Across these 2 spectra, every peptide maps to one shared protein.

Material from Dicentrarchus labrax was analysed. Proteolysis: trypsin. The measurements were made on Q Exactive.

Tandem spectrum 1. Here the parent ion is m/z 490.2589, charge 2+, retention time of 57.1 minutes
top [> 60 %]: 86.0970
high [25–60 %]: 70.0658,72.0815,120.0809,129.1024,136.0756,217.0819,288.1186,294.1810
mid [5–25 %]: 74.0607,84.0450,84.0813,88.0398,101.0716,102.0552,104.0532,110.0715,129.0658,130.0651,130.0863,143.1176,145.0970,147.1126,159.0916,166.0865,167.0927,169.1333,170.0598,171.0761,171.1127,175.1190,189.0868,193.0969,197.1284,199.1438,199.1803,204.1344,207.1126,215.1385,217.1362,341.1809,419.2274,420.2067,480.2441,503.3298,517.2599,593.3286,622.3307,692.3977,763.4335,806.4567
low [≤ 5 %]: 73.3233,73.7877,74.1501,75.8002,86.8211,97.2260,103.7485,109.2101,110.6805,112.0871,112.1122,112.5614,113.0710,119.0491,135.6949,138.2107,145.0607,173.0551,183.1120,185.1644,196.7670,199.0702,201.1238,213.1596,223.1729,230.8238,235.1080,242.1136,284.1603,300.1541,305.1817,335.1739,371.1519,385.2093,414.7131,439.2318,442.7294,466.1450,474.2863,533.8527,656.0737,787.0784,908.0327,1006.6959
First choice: TDAVIGEFK
Posterior probability: 99%
Peak identities: {"86.0970": "imm(L/I)", "72.0815": "imm(V)", "217.0819": "b(2)", "120.0809": "imm(F)", "129.1024": "y(1)-H2O", "288.1186": "b(3)", "294.1810": "y(2)", "74.0607": "a(1)", "147.1126": "y(1)", "84.0813": "imm(K-NH3)", "189.0868": "a(2)", "102.0552": "imm(E)", "84.0450": "imm(E-H2O)", "593.3286": "y(5)", "480.2441": "y(4)", "130.0863": "y(1)-NH3", "143.1176": "internal AV-CO", "171.1127": "internal AV", "763.4335": "y(7)", "692.3977": "y(6)", "88.0398": "imm(D)", "213.1596": "internal VI", "199.0702": "b(2)-H2O", "185.1644": "internal VI-CO", "300.1541": "internal IGE"}

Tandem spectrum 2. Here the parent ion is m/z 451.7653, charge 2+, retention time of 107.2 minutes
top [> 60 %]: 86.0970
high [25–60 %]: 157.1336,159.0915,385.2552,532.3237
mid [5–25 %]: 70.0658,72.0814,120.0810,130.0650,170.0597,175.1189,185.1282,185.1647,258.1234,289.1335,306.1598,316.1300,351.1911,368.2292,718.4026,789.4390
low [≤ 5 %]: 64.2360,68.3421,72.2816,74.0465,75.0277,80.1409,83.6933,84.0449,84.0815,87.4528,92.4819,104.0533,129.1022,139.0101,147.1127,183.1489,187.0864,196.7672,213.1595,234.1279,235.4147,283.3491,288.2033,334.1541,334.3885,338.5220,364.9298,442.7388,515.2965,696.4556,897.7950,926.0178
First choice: LAWFPIR
Posterior probability: 99%
Peak identities: {"86.0970": "imm(L/I)", "159.0915": "imm(W)", "385.2552": "y(3)", "157.1336": "a(2)", "532.3237": "y(4)", "718.4026": "y(5)", "175.1189": "y(1)", "185.1282": "b(2)", "120.0810": "imm(F)", "306.1598": "internal WF-CO", "368.2292": "y(3)-NH3", "70.0658": "imm(P)", "351.1911": "y(5)-NH3^2", "258.1234": "internal AW", "789.4390": "y(6)", "334.1541": "internal WF", "515.2965": "y(4)-NH3", "288.2033": "y(2)"}

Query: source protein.
Dysferlin, limb girdle muscular dystrophy 2B (autosomal recessive) (dysf, A0A8C4H4J8).